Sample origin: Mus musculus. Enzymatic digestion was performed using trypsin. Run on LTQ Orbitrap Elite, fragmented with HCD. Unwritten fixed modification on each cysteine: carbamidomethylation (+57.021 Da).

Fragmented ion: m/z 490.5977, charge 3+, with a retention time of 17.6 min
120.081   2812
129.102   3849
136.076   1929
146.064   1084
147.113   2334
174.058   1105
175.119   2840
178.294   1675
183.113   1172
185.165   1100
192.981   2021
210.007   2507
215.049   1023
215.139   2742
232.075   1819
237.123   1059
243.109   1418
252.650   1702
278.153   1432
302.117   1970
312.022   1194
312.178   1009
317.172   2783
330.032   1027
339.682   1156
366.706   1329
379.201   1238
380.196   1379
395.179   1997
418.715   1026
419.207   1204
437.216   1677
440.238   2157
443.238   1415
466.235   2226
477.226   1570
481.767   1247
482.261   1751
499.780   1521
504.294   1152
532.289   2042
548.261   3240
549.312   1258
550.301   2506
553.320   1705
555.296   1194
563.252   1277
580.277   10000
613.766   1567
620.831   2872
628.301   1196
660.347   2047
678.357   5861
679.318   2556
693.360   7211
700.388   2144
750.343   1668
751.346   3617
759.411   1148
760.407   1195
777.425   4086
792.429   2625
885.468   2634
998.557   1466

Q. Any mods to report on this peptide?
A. Negative.

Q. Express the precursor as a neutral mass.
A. Neutral mass = 3 × (m/z − 1.00728) = 1468.771 Da.

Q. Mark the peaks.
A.
ion	m/z
y1	147.113
y2	278.153
y3	379.201
y4	466.235
y5	580.277
y6	693.360
y7	792.429
b3	380.196
b4	437.216
b5	550.301
b6	678.357
b6^2+	339.682
b7	777.425
y1-H2O	129.102
y5-NH3	563.252
b4-H2O	419.207
b5-H2O	532.289
b6-H2O	660.347
b7-H2O	759.411
b7-NH3	760.407
a2	215.139

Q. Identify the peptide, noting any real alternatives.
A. ELHGIQVLNSTMK (99%)